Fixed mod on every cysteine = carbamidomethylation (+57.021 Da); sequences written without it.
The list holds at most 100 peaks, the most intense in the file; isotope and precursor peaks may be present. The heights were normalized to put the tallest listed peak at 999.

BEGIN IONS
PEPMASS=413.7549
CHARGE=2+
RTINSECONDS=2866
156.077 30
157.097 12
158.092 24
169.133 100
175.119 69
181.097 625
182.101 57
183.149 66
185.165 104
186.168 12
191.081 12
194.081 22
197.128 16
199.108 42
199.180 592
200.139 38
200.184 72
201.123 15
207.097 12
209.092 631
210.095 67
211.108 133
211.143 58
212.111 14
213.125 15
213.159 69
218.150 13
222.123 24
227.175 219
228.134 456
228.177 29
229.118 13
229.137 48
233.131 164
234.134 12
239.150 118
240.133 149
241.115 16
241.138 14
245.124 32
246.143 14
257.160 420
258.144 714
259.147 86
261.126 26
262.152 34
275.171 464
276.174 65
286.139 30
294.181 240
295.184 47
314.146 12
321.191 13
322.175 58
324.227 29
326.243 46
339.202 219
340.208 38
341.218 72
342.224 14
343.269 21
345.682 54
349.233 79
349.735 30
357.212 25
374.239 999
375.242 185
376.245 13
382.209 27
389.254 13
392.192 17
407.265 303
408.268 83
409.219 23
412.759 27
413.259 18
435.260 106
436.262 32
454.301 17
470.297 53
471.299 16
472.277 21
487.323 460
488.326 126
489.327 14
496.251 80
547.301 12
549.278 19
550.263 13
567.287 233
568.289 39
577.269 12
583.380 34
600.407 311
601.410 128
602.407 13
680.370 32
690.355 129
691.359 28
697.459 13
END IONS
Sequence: EPLIVQK (0.99)
Formula: C38H67N9O11
Precursor mass error: -0.9 ppm
Backbone bonds with an ion: 5 of 6
Protein: Glutathione synthetase (gshB, Q5LWE1)
Protein's organism: Ruegeria pomeroyi
Precursor neutral mass: 825.495 Da
Order not shown by the fragments: Q6-K7
What each peak is: 275.17 y2, 374.24 y3, 487.32 y4, 600.41 y5, 697.46 y6, 349.23 y6++, 257.16 y2-H2O, 258.14 y2-NH3, 357.21 y3-NH3, 470.30 y4-NH3, 583.38 y5-NH3, 209.09 b2-H2O, 322.18 b3-H2O, 435.26 b4-H2O, 199.11 a2, 183.15 int(PL-CO), 185.17 int(IV-CO), 199.18 int(LI-CO), 200.14 int(VQ-CO), 211.14 int(PL), 213.16 int(IV), 227.18 int(LI), 228.13 int(VQ), 324.23 int(PLI), 326.24 int(LIV), 341.22 int(IVQ), 454.30 int(LIVQ), 186.17 int(IV-CO) isotope, 200.18 int(LI-CO) isotope, 210.10 b2-H2O isotope, 228.18 int(LI) isotope, 229.14 int(VQ) isotope, 259.15 y2-NH3 isotope, 276.17 y2 isotope, 342.22 int(IVQ) isotope, 349.74 y6++ isotope, 375.24 y3 isotope, 376.25 y3 2nd isotope, 436.26 b4-H2O isotope, 471.30 y4-NH3 isotope, 488.33 y4 isotope, 489.33 y4 2nd isotope, 601.41 y5 isotope

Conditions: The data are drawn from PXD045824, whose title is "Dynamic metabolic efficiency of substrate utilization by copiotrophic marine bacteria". Species in the dataset: Alteromonas macleodii and Ruegeria pomeroyi DSS-3. Recorded for this sample: strain: DSS-3; material: cells; medium: acetate. enzyme=trypsin. Mass spectrometer used: Orbitrap Fusion.